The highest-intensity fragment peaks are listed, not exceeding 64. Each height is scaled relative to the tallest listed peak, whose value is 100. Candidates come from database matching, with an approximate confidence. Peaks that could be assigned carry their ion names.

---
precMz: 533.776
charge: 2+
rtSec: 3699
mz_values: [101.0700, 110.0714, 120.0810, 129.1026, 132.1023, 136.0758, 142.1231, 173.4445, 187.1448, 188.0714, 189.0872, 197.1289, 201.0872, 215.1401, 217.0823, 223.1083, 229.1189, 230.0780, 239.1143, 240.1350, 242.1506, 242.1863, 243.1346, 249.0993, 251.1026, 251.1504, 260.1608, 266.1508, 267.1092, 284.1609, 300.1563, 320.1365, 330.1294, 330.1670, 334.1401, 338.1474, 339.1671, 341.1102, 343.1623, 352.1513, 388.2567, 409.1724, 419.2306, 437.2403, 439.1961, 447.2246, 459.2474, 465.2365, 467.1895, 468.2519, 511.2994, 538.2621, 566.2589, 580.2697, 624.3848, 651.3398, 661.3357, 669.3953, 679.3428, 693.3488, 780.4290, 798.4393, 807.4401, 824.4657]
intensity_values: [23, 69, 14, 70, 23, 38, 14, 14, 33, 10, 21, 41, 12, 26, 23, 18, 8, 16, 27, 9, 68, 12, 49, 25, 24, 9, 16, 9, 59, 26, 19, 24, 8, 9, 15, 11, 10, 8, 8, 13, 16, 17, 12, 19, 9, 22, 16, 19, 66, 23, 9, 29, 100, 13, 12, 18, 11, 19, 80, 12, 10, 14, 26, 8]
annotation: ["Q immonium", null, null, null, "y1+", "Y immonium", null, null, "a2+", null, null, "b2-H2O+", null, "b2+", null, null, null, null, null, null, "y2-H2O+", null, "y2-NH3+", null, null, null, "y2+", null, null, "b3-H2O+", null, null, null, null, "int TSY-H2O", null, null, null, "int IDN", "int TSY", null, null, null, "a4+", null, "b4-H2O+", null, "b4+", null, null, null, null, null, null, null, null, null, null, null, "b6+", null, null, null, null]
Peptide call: ITSYIDNQI (0.99)
Modifications: none | Molecular formula: C47H75N11O17 | Intensity explained: 30% | Bond coverage: 5 of 8 | Organism: Homo sapiens | Precursor neutral mass: 1065.537 Da
Looks chimeric with: HEAEVLKQL/2 at m/z 533.80, with b2+ 267.1092, b3+ 338.1474, y3+ 388.2567, b4+ 467.1895, b5+ 566.2589, b6+ 679.3428, b7+ 807.4401

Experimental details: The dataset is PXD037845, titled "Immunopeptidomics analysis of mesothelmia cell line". Taxon: Homo sapiens. The samples were not digested with a protease. MS used: Orbitrap Fusion.